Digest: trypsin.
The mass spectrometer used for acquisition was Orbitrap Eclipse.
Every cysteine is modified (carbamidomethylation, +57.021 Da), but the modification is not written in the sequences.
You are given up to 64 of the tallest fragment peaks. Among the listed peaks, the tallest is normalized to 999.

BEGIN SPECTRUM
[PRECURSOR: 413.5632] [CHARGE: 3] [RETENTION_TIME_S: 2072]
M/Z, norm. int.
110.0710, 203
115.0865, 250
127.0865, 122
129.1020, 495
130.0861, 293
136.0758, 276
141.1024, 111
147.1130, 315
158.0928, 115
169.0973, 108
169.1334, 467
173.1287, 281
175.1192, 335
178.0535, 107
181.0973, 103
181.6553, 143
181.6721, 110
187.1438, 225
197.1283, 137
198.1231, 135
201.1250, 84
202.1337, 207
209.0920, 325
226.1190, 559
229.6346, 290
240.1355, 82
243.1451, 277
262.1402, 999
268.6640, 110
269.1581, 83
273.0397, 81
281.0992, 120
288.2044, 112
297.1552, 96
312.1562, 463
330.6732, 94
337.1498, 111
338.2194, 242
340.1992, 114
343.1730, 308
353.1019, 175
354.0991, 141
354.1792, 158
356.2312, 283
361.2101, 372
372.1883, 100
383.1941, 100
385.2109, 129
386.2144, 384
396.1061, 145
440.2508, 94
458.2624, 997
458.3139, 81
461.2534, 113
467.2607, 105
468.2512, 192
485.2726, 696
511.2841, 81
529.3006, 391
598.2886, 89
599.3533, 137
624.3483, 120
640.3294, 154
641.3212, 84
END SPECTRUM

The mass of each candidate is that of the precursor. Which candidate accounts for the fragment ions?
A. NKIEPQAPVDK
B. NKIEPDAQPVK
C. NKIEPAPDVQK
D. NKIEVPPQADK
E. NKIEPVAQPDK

A, sequence NKIEPQAPVDK.

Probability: 99%
Peak labels: 129.1020 (y1-H2O), 130.0861 (y1-NH3), 141.1024 (internal AP-CO), 147.1130 (y1), 169.0973 (internal AP), 169.1334 (internal PV-CO), 197.1283 (internal PV), 226.1190 (b2-NH3), 229.6346 (y4^2), 243.1451 (b2), 262.1402 (y2), 297.1552 (internal PQA), 312.1562 (internal PVD), 338.2194 (b3-H2O), 356.2312 (b3), 361.2101 (y3), 383.1941 (internal APVD), 440.2508 (y4-H2O), 458.2624 (y4), 467.2607 (b4-H2O), 468.2512 (b4-NH3), 485.2726 (b4), 511.2841 (y5-H2O), 529.3006 (y5), 640.3294 (y6-NH3)